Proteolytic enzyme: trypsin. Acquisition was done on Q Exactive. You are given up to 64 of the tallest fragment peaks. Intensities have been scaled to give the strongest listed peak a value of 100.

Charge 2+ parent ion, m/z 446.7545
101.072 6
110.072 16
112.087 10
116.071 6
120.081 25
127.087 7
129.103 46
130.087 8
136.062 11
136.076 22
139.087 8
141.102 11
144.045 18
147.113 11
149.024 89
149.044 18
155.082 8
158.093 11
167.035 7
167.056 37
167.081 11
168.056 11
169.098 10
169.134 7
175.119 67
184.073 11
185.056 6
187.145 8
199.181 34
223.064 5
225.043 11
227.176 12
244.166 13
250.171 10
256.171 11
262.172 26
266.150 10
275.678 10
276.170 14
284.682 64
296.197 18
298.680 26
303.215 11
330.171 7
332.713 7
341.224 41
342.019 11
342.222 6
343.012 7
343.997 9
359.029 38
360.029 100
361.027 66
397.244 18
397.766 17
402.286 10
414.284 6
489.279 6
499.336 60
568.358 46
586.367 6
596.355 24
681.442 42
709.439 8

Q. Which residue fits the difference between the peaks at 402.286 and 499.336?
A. Subtraction gives 97.050, which matches the residue mass of proline (P) (97.053).

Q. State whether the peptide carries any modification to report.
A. Yes. The peptide carries the following: phosphorylation on S3.

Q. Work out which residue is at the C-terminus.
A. The residue is arginine (R).

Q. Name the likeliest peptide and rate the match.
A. ILS(ph)PVKR
Reliability: 0.99

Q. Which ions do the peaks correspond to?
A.
immonium R-NH3	112.09
y1-NH3	158.09
y1	175.12
a2	199.18
b2	227.18
y4^2+	250.17
y5-H3PO4^2+	284.68
b3-H3PO4	296.20
y2	303.22
y6-H3PO4^2+	341.22
parent-H3PO4^2+	397.77
y3	402.29
y4	499.34
y5-H3PO4	568.36
y6-H3PO4	681.44

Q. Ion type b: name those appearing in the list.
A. b2.

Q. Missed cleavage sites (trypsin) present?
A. 1, on the C-terminal side of K6.